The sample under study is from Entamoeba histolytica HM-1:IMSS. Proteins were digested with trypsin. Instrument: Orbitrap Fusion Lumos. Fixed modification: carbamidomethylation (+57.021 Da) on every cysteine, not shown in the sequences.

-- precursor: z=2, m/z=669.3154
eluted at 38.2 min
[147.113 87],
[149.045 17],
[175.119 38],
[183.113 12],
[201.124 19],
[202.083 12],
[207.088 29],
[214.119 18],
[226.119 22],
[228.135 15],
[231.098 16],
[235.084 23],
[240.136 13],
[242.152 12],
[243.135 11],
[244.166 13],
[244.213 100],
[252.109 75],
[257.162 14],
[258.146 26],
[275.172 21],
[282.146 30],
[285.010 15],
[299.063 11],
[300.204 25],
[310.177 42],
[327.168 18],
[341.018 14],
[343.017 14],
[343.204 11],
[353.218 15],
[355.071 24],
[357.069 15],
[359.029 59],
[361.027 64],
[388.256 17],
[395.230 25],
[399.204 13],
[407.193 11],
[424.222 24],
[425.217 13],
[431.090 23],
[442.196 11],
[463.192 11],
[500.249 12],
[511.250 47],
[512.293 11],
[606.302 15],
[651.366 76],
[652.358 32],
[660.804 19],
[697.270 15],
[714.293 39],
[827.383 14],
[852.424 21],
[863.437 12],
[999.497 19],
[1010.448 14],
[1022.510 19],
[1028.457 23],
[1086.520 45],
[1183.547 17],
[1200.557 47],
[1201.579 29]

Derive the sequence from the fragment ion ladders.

With m/z 669.3154 and charge 2+, the precursor has a neutral mass of 1336.616 Da.

Starting from water plus a proton (19.018), the y series reads from the C-terminus:
y1 147.113: +128.095 = K
y2 310.177: +163.064 = Y
y3 424.222: +114.045 = N
y4 511.250: +87.028 = S
y? 852.424: +341.174 = an open gap
y? 999.497: +147.073 = F
y? 1086.520: +87.023 = S
y? 1200.557: +114.037 = N
Between the last y ion and the whole peptide (MH+): 137.07 = H

The b series is read from the N-terminus and starts from a proton (1.007):
b2 252.109: +251.102 = a gap consistent with H + N
b? 714.293: +462.184 = an open gap
b? 827.383: +113.090 = L/I
b? 1028.457: +201.074 = a gap consistent with N + S
Remainder from the last b ion to MH+ minus water: 291.16 = a gap consistent with K + Y

Given the precursor mass, the b ion at 714.293 and the y ion at 852.424 break bonds that are 228.09 apart: a gap consistent with M + P, or N + N

From these steps alone: HNSF[gap 228.09]LSNYK. Mass does not tell L from I, so L stands for either.

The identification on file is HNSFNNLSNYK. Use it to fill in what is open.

- NN: calculated 228.086, observed 228.09
Its calculated mass is 1336.616 Da, and the precursor gives 1336.616.

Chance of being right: 99%
Annotation: 147.113 = y1 | 310.177 = y2 | 424.222 = y3 | 511.250 = y4 | 852.424 = y7 | 999.497 = y8 | 500.249 = y8^2 | 1086.520 = y9 | 1200.557 = y10 | 252.109 = b2 | 714.293 = b6 | 827.383 = b7 | 1028.457 = b9 | 407.193 = y3-NH3 | 1183.547 = y10-NH3 | 235.084 = b2-NH3 | 697.270 = b6-NH3 | 1010.448 = b9-H2O | 660.804 = parent-NH3^2 | 463.192 = int NSFN